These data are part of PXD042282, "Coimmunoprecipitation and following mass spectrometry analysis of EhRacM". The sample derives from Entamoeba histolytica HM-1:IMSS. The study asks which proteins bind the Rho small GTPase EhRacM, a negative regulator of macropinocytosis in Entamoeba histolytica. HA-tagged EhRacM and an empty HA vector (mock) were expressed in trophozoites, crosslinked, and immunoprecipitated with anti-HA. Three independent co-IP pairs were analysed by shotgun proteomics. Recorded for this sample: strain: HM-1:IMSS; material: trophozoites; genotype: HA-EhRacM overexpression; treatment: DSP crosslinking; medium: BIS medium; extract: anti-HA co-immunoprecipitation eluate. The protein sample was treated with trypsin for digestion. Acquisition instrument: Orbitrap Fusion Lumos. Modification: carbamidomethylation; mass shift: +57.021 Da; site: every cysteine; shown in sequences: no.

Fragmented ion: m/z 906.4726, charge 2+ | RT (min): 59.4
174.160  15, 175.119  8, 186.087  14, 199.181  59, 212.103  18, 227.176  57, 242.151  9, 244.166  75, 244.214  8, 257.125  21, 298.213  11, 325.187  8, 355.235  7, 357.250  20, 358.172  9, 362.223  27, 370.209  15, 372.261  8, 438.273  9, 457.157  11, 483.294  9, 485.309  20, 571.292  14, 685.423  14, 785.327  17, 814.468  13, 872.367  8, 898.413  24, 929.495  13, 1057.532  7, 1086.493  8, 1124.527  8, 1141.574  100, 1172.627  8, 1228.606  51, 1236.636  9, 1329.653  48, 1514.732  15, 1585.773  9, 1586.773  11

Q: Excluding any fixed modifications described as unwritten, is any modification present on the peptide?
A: Nope.

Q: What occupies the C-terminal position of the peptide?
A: It is lysine (K).

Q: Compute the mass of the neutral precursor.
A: 1810.931 Da, the result of (m/z minus 1.00728) times 2.

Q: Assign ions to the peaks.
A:
m/z 244.17: y2 +PK
m/z 357.25: y3 +L
m/z 485.31: y4 +Q
m/z 685.42: y6 +SI
m/z 814.47: y7 +E
m/z 929.50: y8 +D
m/z 1141.57: y10 +PD
m/z 571.29: y10^2
m/z 1228.61: y11 +S
m/z 1329.65: y12 +T
m/z 1514.73: y14 +GQ
m/z 1585.77: y15 +A
m/z 227.18: b2 +LL
m/z 298.21: b3 +A
m/z 355.24: b4 +G
m/z 483.29: b5 +Q
m/z 199.18: a2
m/z 186.09: int. GQ
m/z 242.15: int. IQ
m/z 257.13: int. AGQ
m/z 358.17: int. AGQT
m/z 370.21: int. LAGQ
m/z 457.16: int. PDDE
m/z 1586.77: y15 isotope

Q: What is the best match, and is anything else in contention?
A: LLAGQTSPDDESIQLPK
Confidence in the match: 99%

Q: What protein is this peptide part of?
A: RNAseL inhibitor-like protein, putative (EHI_156200, B1N3P0), residues 441 to 457.

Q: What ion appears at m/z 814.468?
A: m/z 814.468 is labelled y7, which refers to the last 7 residues (ESIQLPK), charge 1+.

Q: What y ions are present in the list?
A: y2, y3, y4, y6, y7, y8, y10, y11, y12, y14 and y15.